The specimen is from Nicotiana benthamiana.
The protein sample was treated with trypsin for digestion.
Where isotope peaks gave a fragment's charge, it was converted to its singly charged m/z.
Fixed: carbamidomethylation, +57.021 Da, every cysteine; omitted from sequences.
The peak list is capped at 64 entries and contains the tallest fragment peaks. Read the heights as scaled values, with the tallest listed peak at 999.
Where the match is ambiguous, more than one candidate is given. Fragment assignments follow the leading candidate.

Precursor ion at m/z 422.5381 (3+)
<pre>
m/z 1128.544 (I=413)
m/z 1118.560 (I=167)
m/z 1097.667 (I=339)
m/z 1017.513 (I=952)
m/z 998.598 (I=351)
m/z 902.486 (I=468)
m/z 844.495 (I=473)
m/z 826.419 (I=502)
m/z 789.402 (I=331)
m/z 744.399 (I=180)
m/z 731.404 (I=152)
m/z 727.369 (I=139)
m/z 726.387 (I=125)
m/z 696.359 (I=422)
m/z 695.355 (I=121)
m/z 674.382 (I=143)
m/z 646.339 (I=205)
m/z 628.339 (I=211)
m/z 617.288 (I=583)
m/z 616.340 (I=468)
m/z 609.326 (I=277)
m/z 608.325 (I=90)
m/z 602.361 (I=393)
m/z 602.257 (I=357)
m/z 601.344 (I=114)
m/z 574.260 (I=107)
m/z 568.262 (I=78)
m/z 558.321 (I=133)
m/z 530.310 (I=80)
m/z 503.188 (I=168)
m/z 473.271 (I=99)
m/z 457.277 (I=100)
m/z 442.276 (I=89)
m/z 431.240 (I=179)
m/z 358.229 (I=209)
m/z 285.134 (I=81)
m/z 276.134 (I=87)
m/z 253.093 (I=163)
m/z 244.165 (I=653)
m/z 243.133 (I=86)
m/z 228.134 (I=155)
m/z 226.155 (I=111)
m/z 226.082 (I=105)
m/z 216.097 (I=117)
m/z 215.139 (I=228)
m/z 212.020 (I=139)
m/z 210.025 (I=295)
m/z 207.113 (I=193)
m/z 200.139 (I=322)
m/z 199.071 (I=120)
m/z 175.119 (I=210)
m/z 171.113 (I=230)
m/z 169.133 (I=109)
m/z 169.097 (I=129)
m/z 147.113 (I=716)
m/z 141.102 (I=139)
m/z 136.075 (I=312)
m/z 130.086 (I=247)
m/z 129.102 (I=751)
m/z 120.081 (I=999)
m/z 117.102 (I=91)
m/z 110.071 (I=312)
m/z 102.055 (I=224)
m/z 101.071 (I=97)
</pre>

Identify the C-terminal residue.
It is lysine (K).

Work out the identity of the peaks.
{"y1 +K": 147.11, "y4 +PTQ": 473.27, "y6 +CR": 789.40, "y7 +L": 902.49, "y8 +D": 1017.51, "y9 +T": 1118.56, "y1-H2O": 129.10, "y1-NH3": 130.09, "y4-H2O^2": 228.13, "immonium Q": 101.07}

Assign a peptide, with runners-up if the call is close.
{"M(ox)TDLCRPTQK": "very strong, 99%"}

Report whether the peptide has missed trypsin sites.
None.